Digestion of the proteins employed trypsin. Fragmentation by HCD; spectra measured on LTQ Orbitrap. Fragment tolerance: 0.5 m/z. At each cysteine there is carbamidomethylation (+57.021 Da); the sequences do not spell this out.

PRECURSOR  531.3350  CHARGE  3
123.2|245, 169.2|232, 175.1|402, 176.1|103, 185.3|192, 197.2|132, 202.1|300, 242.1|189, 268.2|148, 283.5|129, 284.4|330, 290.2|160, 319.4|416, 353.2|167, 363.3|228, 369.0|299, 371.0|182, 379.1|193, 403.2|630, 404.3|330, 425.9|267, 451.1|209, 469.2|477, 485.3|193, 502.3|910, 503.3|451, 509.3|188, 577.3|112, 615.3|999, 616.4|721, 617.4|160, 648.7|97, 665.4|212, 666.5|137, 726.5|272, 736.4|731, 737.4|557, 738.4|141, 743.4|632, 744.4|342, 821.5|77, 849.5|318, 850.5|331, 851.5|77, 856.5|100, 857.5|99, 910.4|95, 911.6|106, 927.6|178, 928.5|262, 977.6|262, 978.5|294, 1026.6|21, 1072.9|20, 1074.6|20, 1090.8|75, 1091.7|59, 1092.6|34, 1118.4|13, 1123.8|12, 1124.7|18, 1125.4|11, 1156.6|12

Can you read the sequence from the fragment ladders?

From precursor m/z 531.3350 and charge 3+, the neutral mass comes to 1590.983 Da.

y-ion ladder, read starting at the C-terminus, from H2O plus a proton (19.018):
y1 175.1: +156.1 = R
y2 290.2: +115.1 = D
y3 403.2: +113.0 = L/I
y4 502.3: +99.1 = V
y5 615.3: +113.0 = L/I
y6 743.4: +128.1 = K/Q
y7 856.5: +113.1 = L/I
y8 927.6: +71.1 = A
y9 1026.6: +99.0 = V
y10 1123.8: +97.2 = P
Gap between the last y ion and the whole peptide (MH+): 468.2 = an unread stretch

b fragments, read from the N-terminus, starting with one proton (1.007):
b2 242.1: +241.1 = a gap that could be K/Q + L/I
b4 469.2: +227.1 = a gap that could be A + R, or K/Q + V, or L/I + N
b6 665.4: +196.2 = a gap that could be P + V
b7 736.4: +71.0 = A
b8 849.5: +113.1 = L/I
b9 977.6: +128.1 = K/Q
b10 1090.8: +113.2 = L/I

Partial sequence: <gap 241.1><gap 227.1>PVAL(K/Q)LVLDR. Any L could be I.

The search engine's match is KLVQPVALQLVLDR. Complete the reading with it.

241.1 Da is KL, whose residues add up to 241.179.
227.1 Da is VQ, whose residues add up to 227.127.
Its calculated mass is 1590.982 Da, and the precursor gives 1590.983.

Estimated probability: 99%
What each peak is: 615.3 y5; 502.3 y4; 736.4 b7; 743.4 y6; 403.2 y3; 469.2 b4; 175.1 y1; 744.4 y6 isotope; 849.5 b8; 202.1 y3^2; 369.0 b7^2; 977.6 b9; 665.4 b6; 485.3 y4-17; 242.1 b2; 927.6 y8; 290.2 y2; 856.5 y7; 1090.8 b10; 1091.7 b10 isotope; 1026.6 y9; 1123.8 y10